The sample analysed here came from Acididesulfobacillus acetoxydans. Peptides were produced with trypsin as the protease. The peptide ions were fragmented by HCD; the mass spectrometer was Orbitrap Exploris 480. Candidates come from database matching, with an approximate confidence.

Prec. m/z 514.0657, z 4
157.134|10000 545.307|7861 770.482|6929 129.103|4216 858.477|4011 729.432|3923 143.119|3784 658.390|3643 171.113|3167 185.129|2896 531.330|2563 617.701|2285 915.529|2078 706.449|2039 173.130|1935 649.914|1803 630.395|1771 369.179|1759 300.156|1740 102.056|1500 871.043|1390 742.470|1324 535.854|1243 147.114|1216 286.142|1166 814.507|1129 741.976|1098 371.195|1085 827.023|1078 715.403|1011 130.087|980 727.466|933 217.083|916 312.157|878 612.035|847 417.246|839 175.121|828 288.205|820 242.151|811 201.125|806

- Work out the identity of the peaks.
  147.114 y1 | 727.466 y6 | 814.507 y7 | 535.854 y9^2 | 649.914 y11^2 | 706.449 y12^2 | 741.976 y13^2 | 770.482 y14^2 | 827.023 y15^2 | 185.129 b2 | 129.103 y1-H2O | 130.087 y1-NH3 | 157.134 a2 | 242.151 internal-IGA | 102.056 imm(E)

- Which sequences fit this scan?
  AIESIGAILDKKSPELLKK (confidence 99%)
Likely also present: GLEALGAEIR/2 at m/z 514.79, with 171.113 b2 | 175.121 y1 | 288.205 y2 | 300.156 b3 | 371.195 b4 | 417.246 y3 | 545.307 y5 | 658.390 y6 | 729.432 y7 | 858.477 y8